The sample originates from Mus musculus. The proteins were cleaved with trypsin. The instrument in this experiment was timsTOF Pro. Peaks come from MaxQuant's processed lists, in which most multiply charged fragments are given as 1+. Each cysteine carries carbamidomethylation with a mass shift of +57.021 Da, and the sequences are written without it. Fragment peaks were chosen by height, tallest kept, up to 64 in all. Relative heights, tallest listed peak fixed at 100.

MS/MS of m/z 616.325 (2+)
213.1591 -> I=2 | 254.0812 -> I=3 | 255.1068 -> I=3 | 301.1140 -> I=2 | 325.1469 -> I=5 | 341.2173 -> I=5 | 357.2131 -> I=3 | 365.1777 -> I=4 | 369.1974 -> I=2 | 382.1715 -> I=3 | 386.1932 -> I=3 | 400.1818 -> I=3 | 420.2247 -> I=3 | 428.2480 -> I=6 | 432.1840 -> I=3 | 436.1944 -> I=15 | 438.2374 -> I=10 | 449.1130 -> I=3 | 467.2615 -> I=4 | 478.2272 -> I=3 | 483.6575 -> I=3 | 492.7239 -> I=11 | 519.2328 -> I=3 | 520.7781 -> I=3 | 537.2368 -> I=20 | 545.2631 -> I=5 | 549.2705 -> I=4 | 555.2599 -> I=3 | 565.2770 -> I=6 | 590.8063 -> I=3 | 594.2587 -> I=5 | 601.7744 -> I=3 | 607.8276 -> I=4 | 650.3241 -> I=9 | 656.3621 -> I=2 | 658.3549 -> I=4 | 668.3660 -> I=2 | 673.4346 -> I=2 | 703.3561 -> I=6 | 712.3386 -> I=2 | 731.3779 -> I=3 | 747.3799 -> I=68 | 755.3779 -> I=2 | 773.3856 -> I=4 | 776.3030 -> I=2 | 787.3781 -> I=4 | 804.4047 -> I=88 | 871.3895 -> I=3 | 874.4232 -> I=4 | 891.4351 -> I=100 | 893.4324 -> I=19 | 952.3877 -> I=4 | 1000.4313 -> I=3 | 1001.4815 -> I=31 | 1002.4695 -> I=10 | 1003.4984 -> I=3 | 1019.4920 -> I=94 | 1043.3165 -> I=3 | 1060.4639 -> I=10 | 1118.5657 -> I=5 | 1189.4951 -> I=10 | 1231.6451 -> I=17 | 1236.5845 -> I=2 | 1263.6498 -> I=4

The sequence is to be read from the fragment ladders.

Precursor neutral mass is 1230.635 Da (m/z 616.325, charge state 2+).

y series, reading in from the C-terminus, initial value water plus a proton (19.018):
y(n) 436.1944: +417.1766 = a gap that this step does not resolve
y(n) 537.2368: +101.0424 = T
y(n) 650.3241: +113.0873 = L/I
y(n) 747.3799: +97.0558 = P
y(n) 804.4047: +57.0248 = G
y(n) 891.4351: +87.0304 = S
y(n) 1019.4920: +128.0569 = Q
y(n) 1118.5657: +99.0737 = V
The gap from the last y ion to the whole peptide (MH+) is 113.08, which corresponds to L/I

We read the b series from the N-terminus, starting from a proton (1.007):
b2 213.1591: +212.1518 = a gap that could be L/I + V
b3 341.2173: +128.0582 = Q
b4 428.2480: +87.0307 = S

Reading, N- to C-terminus: LVQSGPLT<417.1766> (unresolved stretches are given as masses). L stands for leucine or isoleucine, which have the same mass.

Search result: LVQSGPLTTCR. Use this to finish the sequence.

- TC(+57.02)R: calculated 417.179, observed 417.1766
The peptide's calculated mass is 1230.639 Da.

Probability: 99%
Explained peaks:
436.1944 → y3
537.2368 → y4
650.3241 → y5
747.3799 → y6
804.4047 → y7
891.4351 → y8
1019.4920 → y9
1118.5657 → y10
213.1591 → b2
341.2173 → b3
428.2480 → b4
519.2328 → y4-H2O
787.3781 → y7-NH3
1001.4815 → y9-H2O
1002.4695 → y9-NH3
467.2615 → b5-H2O
1231.6451 → precursor